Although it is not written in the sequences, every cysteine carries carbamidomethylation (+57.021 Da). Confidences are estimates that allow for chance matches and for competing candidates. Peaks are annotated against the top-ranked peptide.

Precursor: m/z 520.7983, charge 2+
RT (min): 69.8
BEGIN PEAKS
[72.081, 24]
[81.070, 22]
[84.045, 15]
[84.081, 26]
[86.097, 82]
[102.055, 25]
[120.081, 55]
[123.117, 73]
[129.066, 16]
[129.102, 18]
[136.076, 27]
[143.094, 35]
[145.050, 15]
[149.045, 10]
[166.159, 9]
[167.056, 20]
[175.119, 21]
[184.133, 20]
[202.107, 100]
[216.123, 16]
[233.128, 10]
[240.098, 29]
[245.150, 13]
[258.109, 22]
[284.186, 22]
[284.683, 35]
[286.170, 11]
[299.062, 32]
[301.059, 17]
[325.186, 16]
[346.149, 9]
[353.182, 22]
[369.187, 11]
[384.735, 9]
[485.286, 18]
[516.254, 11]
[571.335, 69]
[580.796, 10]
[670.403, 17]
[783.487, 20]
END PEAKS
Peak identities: 175.12 y1 +R; 571.34 y4 +PWL; 286.17 y4++; 670.40 y5 +V; 783.49 y6 +I; 258.11 b2 +EQ; 240.10 b2-H2O; 353.18 b3-H2O; 102.06 a1; 72.08 imm. V; 84.05 imm. E-H2O; 86.10 imm. L/I
Rank 1: EQIVPWLR - 99%
Mods: none
Elemental formula: C49H77N13O12
Monoisotopic mass: 1039.5815 Da
Share of listed intensity explained: 35%
Bonds covered: 4 of 7
Observed mass: 1039.582 Da

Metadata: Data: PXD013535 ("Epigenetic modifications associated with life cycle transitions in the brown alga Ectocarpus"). The sample analysed here came from Ectocarpus siliculosus. Conditions of this sample: strain: Ec32; material: histones from isolated nuclei; extract: acid-extracted histones, SDS-PAGE gel band, protease digest. The protease here was trypsin. Run on Q Exactive HF-X, fragmented with HCD.